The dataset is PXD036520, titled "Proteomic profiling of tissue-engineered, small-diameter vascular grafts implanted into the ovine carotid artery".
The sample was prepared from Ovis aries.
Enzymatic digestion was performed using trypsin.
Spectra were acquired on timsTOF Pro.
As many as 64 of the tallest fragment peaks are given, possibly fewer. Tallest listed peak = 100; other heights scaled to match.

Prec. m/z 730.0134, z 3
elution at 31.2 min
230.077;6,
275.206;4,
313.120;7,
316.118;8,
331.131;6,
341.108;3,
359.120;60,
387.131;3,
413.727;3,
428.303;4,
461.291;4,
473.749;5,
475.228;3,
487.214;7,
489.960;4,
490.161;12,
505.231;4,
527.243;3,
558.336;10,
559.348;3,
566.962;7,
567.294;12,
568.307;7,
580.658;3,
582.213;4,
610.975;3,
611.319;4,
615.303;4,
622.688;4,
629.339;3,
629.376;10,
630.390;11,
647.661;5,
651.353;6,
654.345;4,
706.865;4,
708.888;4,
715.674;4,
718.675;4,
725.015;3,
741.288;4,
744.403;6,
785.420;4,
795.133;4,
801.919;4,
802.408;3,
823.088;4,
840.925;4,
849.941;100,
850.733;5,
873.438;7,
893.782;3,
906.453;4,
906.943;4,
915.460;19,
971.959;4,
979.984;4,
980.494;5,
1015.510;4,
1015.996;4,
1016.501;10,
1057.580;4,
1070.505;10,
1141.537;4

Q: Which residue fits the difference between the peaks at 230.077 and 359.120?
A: The residue mass of glutamate (E) is 129.043, which matches the gap of 129.043.

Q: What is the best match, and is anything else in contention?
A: [+43.0058]-DAEMPATEKDLAEDAPWKK (good, 90%)

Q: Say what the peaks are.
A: y15^2 = 849.941 | b3 = 359.120 | y16^2 = 915.460 | b4 = 490.161 | y4 = 558.336 | y5 = 629.376 | y7 = 873.438 | b2 = 230.077 | y6 = 744.403 | a3 = 331.131 | y17^2 13C = 980.494 | y18^2 = 1015.510 | y2 = 275.206 | b7-18 = 741.288 | y15-18^2 = 840.925 | y16-17^2 = 906.943 | y12-17^2 = 706.865 | y16-18^2 = 906.453 | y9 = 1057.580 | y3 = 461.291 | y17^2 = 979.984 | b3-18 = 341.108

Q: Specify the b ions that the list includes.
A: b2, b3 and b4.

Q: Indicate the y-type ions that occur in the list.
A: y2, y3, y4, y5, y6, y7, y9, y15, y16, y17 and y18.

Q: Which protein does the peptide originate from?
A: Filamin A (FLNA, A0AC11E040), residues 85 to 103 (other genes whose proteins hold it: 1).